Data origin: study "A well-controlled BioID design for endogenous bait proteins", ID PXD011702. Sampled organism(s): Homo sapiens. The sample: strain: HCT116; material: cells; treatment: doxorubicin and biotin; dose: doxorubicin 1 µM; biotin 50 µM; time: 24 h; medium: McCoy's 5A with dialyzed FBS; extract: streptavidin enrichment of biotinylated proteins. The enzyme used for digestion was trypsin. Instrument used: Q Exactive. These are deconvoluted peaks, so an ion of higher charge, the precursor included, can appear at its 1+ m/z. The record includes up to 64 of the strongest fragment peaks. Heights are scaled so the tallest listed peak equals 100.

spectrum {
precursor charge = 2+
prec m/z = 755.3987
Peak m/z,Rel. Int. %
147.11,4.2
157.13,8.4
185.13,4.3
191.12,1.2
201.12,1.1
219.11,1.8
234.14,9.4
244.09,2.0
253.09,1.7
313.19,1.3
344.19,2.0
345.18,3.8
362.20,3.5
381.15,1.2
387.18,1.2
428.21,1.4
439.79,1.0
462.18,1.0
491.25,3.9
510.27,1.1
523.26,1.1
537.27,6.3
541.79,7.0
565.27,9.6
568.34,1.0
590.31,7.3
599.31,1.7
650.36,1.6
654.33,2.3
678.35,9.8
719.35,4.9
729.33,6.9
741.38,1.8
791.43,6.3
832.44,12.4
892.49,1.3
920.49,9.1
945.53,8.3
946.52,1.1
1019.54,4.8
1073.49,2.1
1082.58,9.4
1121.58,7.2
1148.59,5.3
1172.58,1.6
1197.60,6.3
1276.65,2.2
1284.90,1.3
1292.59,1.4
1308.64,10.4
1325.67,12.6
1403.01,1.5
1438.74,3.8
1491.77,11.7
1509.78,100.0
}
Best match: AIQDHLLEVEQSK 99%
Modified residues: none; Chemical formula: C65H108N18O23; Calculated monoisotopic mass: 1508.7835 Da; Mass error: -0.4 ppm; Matched intensity: 86%; Bonds covered: 12 of 12; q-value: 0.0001; Protein match: Nucleoprotein TPR (TPR, P12270); Organism: Homo sapiens; Measured neutral mass: 1508.783 Da; Stretches of unproven order: none
Ion assignments: 147.11 [y(1)]; 157.13 [a(2)]; 185.13 [b(2)]; 234.14 [y(2)]; 244.09 [int(QD)]; 253.09 [int(DH)]; 313.19 [b(3)]; 344.19 [y(3)-H2O]; 345.18 [y(3)-NH3]; 362.20 [y(3)]; 381.15 [int(QDH)]; 428.21 [b(4)]; 491.25 [y(4)]; 510.27 [b(9)^2]; 537.27 [a(5)]; 541.79 [y(9)^2]; 565.27 [b(5)]; 590.31 [y(5)]; 599.31 [y(10)^2]; 650.36 [a(6)]; 654.33 [y(11)-H2O^2]; 678.35 [b(6)]; 719.35 [y(6)]; 791.43 [b(7)]; 832.44 [y(7)]; 892.49 [a(8)]; 920.49 [b(8)]; 945.53 [y(8)]; 1019.54 [b(9)]; 1082.58 [y(9)]; 1148.59 [b(10)]; 1197.60 [y(10)]; 1276.65 [b(11)]; 1308.64 [y(11)-NH3]; 1325.67 [y(11)]; 1438.74 [y(12)]; 1509.78 [parent]